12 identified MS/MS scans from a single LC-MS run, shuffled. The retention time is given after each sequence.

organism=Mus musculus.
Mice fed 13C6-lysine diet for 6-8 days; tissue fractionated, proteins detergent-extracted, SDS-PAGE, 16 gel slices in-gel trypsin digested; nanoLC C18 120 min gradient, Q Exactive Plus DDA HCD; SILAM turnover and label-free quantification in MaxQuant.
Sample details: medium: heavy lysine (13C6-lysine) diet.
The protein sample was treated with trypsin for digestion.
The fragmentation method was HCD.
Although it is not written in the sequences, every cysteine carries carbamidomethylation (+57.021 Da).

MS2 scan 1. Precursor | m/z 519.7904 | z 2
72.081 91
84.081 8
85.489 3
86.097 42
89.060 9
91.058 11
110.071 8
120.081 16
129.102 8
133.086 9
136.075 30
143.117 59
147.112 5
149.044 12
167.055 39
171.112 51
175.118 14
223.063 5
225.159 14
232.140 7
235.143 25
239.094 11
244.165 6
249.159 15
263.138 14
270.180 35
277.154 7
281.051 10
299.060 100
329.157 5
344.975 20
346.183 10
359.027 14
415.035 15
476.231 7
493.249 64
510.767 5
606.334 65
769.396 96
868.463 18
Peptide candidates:
1. GLVYIFNGR, 99%
Peaks accounted for:
- immonium V, 72.081
- immonium L/I, 86.097
- immonium F, 120.081
- immonium Y, 136.075
- a2, 143.117
- b2, 171.112
- y1, 175.118
- y2, 232.140
- internal-VY-CO, 235.143
- internal-YI-CO, 249.159
- internal-VY, 263.138
- b3, 270.180
- internal-YI, 277.154
- y3-NH3, 329.157
- y3, 346.183
- y4, 493.249
- y5, 606.334
- y6, 769.396
- y7, 868.463
Eluted at 52.6 min

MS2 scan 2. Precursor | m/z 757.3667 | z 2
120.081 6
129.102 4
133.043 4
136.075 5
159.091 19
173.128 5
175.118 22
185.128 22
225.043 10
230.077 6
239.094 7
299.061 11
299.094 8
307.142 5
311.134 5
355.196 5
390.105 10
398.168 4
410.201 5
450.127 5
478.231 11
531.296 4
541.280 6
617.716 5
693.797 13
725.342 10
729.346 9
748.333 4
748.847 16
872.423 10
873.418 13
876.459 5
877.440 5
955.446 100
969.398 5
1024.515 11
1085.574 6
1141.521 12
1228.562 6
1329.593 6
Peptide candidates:
1. LATSWPEYYIDR, 99%
Peaks accounted for:
- immonium Y, 136.075
- immonium W, 159.091
- y1, 175.118
- b2, 185.128
- b4-H2O, 355.196
- y7++, 478.231
- b5-H2O, 541.280
- y5, 729.346
- p-NH3++, 748.847
- y7, 955.446
- y8, 1141.521
- y9, 1228.562
- y10, 1329.593
Eluted at 51.3 min

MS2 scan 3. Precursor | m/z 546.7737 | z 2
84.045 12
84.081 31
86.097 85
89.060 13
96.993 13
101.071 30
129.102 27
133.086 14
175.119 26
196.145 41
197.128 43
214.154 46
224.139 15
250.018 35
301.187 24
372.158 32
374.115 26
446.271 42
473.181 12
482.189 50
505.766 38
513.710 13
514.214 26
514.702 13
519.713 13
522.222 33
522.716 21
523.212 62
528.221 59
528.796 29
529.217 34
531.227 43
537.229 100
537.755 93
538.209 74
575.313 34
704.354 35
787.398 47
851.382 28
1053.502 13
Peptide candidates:
1. QIM(+15.99)EEAVTR, 99%
Peaks accounted for:
- immonium E-H2O, 84.045
- immonium L/I, 86.097
- a1, 101.071
- y1, 175.119
- a2, 214.154
- b2-H2O, 224.139
- b3-NH3, 372.158
- y4, 446.271
- p-H2O++, 537.755
- y5, 575.313
- y6, 704.354
- y7-CH4SO, 787.398
- y7, 851.382
Eluted at 28.8 min

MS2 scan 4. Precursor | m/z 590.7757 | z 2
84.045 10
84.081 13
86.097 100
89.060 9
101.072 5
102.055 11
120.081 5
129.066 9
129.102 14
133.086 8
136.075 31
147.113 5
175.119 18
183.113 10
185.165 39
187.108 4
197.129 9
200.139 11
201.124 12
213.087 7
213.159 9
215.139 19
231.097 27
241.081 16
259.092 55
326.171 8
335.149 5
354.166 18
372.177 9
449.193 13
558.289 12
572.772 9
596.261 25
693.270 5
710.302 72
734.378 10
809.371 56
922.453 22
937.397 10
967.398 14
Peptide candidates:
1. EEIVNFNCR, 99%
Peaks accounted for:
- immonium E-H2O, 84.045
- immonium L/I, 86.097
- a1, 102.055
- immonium F, 120.081
- y1, 175.119
- internal-IV-CO, 185.165
- internal-IV, 213.159
- a2, 231.097
- b2-H2O, 241.081
- b2, 259.092
- y2, 335.149
- b3-H2O, 354.166
- b3, 372.177
- y3, 449.193
- y4, 596.261
- y5-NH3, 693.270
- y5, 710.302
- y6, 809.371
- y7, 922.453
Eluted at 37.4 min

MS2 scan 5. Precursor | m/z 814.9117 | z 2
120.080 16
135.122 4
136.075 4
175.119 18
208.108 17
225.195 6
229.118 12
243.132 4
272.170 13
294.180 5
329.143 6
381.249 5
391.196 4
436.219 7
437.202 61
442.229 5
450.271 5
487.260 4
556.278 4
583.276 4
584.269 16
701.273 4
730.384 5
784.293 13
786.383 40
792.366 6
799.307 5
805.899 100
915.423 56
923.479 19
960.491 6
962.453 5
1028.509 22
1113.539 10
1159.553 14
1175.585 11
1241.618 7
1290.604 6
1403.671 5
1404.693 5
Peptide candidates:
1. QPLDFIEGNQNTPR, 99%
Peaks accounted for:
- immonium F, 120.080
- y1, 175.119
- b2-H2O, 208.108
- internal-LD, 229.118
- internal-IE, 243.132
- y2, 272.170
- b4-H2O, 436.219
- b4-NH3, 437.202
- y4, 487.260
- b5-NH3, 584.269
- y7, 786.383
- p-H2O++, 805.899
- y8, 915.423
- y9, 1028.509
- y10, 1175.585
- y11, 1290.604
Eluted at 46.7 min

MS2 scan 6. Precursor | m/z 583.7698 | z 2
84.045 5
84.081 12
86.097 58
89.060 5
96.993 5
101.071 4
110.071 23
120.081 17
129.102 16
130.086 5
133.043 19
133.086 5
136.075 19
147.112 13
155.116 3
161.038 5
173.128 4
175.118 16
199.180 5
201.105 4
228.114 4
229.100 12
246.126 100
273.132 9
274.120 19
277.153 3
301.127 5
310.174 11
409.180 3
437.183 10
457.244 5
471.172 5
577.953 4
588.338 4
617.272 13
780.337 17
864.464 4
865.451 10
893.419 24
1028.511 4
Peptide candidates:
1. CILYCFYK, 99%
Peaks accounted for:
- immonium K-NH3, 84.081
- immonium L/I, 86.097
- immonium F, 120.081
- y1-H2O, 129.102
- y1-NH3, 130.086
- a1, 133.043
- immonium Y, 136.075
- y1, 147.112
- a2, 246.126
- b2, 274.120
- internal-LY, 277.153
- y2, 310.174
- internal-LYC, 437.183
- y3, 457.244
- y4, 617.272
- y5, 780.337
- y6, 893.419
Eluted at 52.2 min

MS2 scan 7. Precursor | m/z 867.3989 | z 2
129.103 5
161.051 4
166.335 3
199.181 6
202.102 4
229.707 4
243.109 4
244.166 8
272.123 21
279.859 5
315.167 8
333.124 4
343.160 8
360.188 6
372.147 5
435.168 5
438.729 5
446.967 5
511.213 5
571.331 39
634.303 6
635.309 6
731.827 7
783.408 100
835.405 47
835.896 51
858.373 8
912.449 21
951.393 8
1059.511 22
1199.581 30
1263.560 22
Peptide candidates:
1. VGDAQGM(+15.99)FEPDGGGRPK, 99%
Peaks accounted for:
- a2, 129.103
- y2, 244.166
- b3, 272.123
- a4, 315.167
- internal-QGM(+15.99), 333.124
- b4, 343.160
- internal-GDAQ, 372.147
- b6-NH3, 511.213
- y6, 571.331
- y14++, 731.827
- y8, 783.408
- y9, 912.449
- b9, 951.393
- y10, 1059.511
- y12-CH4SO, 1199.581
- y12, 1263.560
Eluted at 38.7 min

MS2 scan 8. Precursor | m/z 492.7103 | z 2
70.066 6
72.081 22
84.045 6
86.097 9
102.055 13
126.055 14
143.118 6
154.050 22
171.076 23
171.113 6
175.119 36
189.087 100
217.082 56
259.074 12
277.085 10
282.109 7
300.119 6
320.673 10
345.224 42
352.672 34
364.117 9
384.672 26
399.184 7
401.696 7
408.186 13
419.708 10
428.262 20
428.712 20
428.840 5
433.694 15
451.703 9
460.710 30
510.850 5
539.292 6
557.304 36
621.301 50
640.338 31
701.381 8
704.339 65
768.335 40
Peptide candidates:
1. SEM(+15.99)EM(+15.99)GLR, 95%
Peaks accounted for:
- immonium E-H2O, 84.045
- immonium L/I, 86.097
- immonium E, 102.055
- internal-GL-CO, 143.118
- internal-GL, 171.113
- y1, 175.119
- a2, 189.087
- b2, 217.082
- internal-EM(+15.99)-H2O, 259.074
- internal-EM(+15.99), 277.085
- b3-CH4SO, 300.119
- y3, 345.224
- y6-CH4SO++, 352.672
- b3, 364.117
- y6++, 384.672
- y4-CH4SO, 428.262
- p-CH4SO++, 460.710
- y5-CH4SO, 557.304
- y5, 621.301
- y6-CH4SO, 704.339
- y6, 768.335
Eluted at 28.2 min

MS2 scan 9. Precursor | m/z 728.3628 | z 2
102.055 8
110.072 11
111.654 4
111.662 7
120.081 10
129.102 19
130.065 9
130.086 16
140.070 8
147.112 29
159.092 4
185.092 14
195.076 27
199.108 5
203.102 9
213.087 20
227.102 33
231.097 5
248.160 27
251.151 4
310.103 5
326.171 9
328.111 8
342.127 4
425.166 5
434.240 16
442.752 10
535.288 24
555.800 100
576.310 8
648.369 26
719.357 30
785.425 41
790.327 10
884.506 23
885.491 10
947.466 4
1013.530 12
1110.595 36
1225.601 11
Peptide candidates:
1. ETDPEVHLTWTK, 99%
Peaks accounted for:
- a1, 102.055
- immonium H, 110.072
- y1-H2O, 129.102
- y1-NH3, 130.086
- y1, 147.112
- immonium W, 159.092
- internal-PE-CO, 199.108
- a2, 203.102
- b2-H2O, 213.087
- internal-PE, 227.102
- b2, 231.097
- y2, 248.160
- internal-HL, 251.151
- internal-PEV, 326.171
- b3-H2O, 328.111
- internal-DPE, 342.127
- b4-H2O, 425.166
- y3, 434.240
- y7++, 442.752
- y4, 535.288
- y9++, 555.800
- internal-PEVHL, 576.310
- y5, 648.369
- p-H2O++, 719.357
- y6, 785.425
- b7-H2O, 790.327
- y7, 884.506
- y8, 1013.530
- y9, 1110.595
Eluted at 43.2 min

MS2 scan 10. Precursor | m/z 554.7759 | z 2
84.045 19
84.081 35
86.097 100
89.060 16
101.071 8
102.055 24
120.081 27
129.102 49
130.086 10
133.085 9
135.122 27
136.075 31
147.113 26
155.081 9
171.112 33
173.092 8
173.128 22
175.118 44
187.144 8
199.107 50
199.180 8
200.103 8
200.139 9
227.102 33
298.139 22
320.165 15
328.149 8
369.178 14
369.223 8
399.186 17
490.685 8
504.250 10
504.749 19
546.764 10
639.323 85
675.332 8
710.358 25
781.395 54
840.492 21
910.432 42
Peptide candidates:
1. TPEAAPGFYR, 99%
Peaks accounted for:
- immonium E-H2O, 84.045
- immonium E, 102.055
- immonium F, 120.081
- immonium Y, 136.075
- internal-PG, 155.081
- a2, 171.112
- y1, 175.118
- b2, 199.107
- internal-PE, 227.102
- internal-PEA, 298.139
- y5++, 320.165
- b3, 328.149
- internal-PEAA, 369.178
- b4, 399.186
- y9++, 504.250
- y5, 639.323
- y6, 710.358
- y7, 781.395
- y8, 910.432
Eluted at 39.5 min

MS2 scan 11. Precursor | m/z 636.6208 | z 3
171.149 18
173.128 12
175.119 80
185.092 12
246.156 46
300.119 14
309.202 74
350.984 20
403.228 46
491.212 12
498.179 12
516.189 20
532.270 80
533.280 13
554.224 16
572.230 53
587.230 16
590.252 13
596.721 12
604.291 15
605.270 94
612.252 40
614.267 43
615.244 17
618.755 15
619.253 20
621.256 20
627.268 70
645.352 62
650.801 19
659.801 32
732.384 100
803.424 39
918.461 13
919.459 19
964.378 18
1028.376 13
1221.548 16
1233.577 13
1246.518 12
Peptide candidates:
1. GSGTESAPSDTDASLEVER, 99%
Peaks accounted for:
- y1, 175.119
- internal-PS, 185.092
- internal-PSD, 300.119
- y3, 403.228
- internal-PSDTD, 516.189
- y4, 532.270
- b7-H2O, 572.230
- internal-PSDTDA, 587.230
- y5, 645.352
- y12-H2O++, 650.801
- y12++, 659.801
- y6, 732.384
- y7, 803.424
- y8, 918.461
- y11, 1221.548
Eluted at 32.1 min

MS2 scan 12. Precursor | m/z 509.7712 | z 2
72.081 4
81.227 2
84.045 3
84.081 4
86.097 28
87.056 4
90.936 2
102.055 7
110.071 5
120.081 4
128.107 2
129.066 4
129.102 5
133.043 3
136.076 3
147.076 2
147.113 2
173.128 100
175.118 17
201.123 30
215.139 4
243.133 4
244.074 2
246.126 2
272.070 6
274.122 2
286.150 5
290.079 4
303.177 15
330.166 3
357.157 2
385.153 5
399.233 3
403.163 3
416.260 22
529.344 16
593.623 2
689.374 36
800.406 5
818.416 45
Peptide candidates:
1. SLECIIQR, 99%
Peaks accounted for:
- immonium E-H2O, 84.045
- immonium L/I, 86.097
- immonium E, 102.055
- immonium C(cam), 133.043
- a2, 173.128
- y1, 175.118
- b2, 201.123
- internal-LE-CO, 215.139
- internal-LE, 243.133
- internal-CI-CO, 246.126
- internal-EC-H2O, 272.070
- internal-CI, 274.122
- y2-NH3, 286.150
- internal-EC, 290.079
- y2, 303.177
- b3, 330.166
- internal-LEC-H2O, 385.153
- y3-NH3, 399.233
- internal-LEC, 403.163
- y3, 416.260
- y4, 529.344
- y5, 689.374
- y6-H2O, 800.406
- y6, 818.416
Eluted at 41.3 min